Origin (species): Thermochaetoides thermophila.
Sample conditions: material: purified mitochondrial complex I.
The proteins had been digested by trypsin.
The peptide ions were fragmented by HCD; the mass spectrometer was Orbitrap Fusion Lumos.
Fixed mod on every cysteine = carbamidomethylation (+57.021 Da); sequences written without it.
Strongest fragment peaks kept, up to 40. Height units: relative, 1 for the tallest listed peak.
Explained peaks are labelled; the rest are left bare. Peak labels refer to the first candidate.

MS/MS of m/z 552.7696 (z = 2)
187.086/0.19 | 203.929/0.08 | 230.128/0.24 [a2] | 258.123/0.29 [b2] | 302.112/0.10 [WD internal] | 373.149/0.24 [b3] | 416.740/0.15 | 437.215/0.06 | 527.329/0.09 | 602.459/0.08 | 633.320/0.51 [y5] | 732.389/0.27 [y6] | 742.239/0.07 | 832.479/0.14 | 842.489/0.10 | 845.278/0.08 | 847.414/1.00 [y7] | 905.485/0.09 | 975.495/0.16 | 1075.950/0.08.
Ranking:
1. AWDVSEELR 90%
Calculated monoisotopic mass: 1103.5247 Da
Backbone bonds with an ion: 3 of 8
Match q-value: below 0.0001
Taxon: Chaetomium thermophilum
Precursor neutral mass: 1103.525 Da
Order taken from the database: A1-W2, S5-R9